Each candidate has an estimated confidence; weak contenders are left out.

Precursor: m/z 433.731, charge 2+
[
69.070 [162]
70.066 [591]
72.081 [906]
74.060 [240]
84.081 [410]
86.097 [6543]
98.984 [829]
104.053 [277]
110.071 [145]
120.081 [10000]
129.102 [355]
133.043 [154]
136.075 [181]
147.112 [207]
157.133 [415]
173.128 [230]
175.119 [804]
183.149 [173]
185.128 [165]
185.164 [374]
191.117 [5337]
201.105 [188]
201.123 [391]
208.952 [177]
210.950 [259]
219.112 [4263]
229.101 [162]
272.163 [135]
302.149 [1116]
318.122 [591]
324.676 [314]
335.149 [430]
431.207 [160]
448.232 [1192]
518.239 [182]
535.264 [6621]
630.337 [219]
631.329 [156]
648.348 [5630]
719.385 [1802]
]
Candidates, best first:
1. FAISLC[+57.0215]R 99%
Modified residues: carbamidomethylation on C6
Chemical formula: C38H63N11O10S
Explained intensity: 87%
Bond coverage: 6 of 6
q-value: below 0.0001
Protein match: Malate dehydrogenase (NEZAVI_LOCUS3844, A0A9P0EDK8)
Residues: 257-263
Observed mass: 865.447 Da
Stretches of unproven order: none
Marked peaks: 86.097 imm L/I, 120.081 imm F, 133.043 imm C(cam), 157.133 int. AI-CO, 173.128 int. IS-CO, 175.119 y1, 185.128 int. AI, 191.117 a2, 201.105 b2-H2O, 201.123 int. IS, 219.112 b2, 318.122 y2-NH3, 324.676 y5²⁺, 335.149 y2, 431.207 y3-NH3, 448.232 y3, 518.239 y4-NH3, 535.264 y4, 630.337 y5-H2O, 648.348 y5, 719.385 y6

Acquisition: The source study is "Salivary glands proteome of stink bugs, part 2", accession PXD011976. Taxonomy: Nezara viridula. Sample conditions: material: salivary glands; sex and stage: mature female; extract: soluble protein extract, trypsin digest. The peptides result from digestion with trypsin. The instrument was Q Exactive Plus.